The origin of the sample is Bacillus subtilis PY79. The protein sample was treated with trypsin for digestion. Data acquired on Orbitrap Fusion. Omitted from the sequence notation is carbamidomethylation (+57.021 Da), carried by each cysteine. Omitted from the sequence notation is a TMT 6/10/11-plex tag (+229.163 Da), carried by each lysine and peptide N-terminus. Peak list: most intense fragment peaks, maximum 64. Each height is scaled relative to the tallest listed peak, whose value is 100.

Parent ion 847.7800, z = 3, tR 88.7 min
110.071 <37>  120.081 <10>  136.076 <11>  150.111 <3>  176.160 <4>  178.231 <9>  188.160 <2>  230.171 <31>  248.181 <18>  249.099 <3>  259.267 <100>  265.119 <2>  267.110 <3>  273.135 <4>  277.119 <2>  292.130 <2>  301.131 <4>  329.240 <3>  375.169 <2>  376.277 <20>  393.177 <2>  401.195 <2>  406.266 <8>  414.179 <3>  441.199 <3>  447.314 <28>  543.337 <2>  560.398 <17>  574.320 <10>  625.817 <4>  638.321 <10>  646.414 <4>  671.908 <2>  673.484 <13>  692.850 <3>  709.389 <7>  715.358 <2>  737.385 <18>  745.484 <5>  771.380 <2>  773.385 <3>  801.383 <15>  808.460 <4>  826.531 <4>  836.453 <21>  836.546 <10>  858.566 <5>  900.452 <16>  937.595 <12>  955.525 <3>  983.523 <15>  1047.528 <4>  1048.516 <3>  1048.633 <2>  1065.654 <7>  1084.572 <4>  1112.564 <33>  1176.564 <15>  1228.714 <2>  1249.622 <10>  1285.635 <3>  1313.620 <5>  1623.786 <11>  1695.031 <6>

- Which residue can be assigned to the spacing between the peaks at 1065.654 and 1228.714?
  The step is 163.060; tyrosine (Y) has residue mass 163.063 and matches it.

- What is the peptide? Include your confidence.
  M[Oxidation]FNYVFEHYQTYLIAK
Match confidence: secure

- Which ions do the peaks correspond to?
  110.07 [immonium H], 120.08 [immonium F], 136.08 [immonium Y], 230.17 [whole tag], 375.17 [YQT-H2O internal], 376.28 [y1+], 393.18 [YQT internal], 414.18 [FEH internal], 447.31 [y2+], 560.40 [y3+], 574.32 [b3-CH4SO+], 638.32 [b3+], 673.48 [y4+], 737.39 [b4-CH4SO+], 773.39 [a4+], 801.38 [b4+], 836.45 [b5-CH4SO+], 836.55 [y5+], 900.45 [b5+], 937.60 [y6+], 983.52 [b6-CH4SO+], 1047.53 [b6+], 1048.63 [y7-NH3+], 1065.65 [y7+], 1112.56 [b7-CH4SO+], 1176.56 [b7+], 1228.71 [y8+], 1249.62 [b8-CH4SO+], 1285.64 [a8+], 1313.62 [b8+]

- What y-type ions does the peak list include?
  y1, y2, y3, y4, y5, y6, y7 and y8.

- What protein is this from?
  D-alanyl-D-alanine carboxypeptidase DacB (dacB, P35150), residues 259 to 274.

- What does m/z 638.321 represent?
  You are looking at b3+ at m/z 638.321, which corresponds to the first 3 residues (MFN), charge 1+.